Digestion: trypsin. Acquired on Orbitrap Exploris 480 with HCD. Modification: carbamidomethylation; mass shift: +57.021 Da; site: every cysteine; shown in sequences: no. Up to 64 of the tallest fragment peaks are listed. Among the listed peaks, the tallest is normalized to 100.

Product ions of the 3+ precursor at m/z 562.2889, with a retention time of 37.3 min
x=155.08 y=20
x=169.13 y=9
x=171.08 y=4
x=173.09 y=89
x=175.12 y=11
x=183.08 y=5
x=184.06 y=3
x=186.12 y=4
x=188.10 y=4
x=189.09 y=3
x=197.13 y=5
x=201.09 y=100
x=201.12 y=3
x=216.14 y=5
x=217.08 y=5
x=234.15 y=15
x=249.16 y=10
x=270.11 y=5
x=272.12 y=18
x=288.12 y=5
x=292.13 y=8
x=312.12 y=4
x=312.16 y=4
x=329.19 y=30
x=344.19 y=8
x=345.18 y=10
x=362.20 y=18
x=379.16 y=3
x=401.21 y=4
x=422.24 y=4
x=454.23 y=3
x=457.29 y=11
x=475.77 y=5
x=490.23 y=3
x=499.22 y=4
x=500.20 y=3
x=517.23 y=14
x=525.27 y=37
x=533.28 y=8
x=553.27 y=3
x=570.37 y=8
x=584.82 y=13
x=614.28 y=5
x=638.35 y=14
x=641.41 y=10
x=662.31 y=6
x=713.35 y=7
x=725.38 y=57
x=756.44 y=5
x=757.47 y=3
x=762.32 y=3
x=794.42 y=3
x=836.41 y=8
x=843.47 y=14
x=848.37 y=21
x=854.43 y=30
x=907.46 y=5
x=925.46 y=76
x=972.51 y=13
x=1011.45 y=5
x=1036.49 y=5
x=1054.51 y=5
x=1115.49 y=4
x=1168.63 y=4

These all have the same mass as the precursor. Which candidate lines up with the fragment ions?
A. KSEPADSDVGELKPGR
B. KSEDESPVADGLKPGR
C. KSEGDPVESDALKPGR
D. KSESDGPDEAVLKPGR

C, which is KSEGDPVESDALKPGR. The matched b and y ions number 9 for A, 8 for B, 18 for C and 8 for D.

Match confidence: 99%
Fragment annotation: {"175.12": "y1", "329.19": "y3", "457.29": "y4", "570.37": "y5", "641.41": "y6", "756.44": "y7", "843.47": "y8", "422.24": "y8^2", "972.51": "y9", "1168.63": "y11", "584.82": "y11^2", "216.14": "b2", "345.18": "b3", "173.09": "b3^2", "517.23": "b5", "614.28": "b6", "713.35": "b7", "1115.49": "b11", "499.22": "b5-18", "500.20": "b5-17", "270.11": "GDP internal"}
Likely interfering peptide: AEAESLYQSK (2+, m/z 563.27): b2 201.09, y2 234.15, b3 272.12, y3 362.20, y4 525.27, y5 638.35, y6 725.38, y7 854.43, y8 925.46, y9 1054.51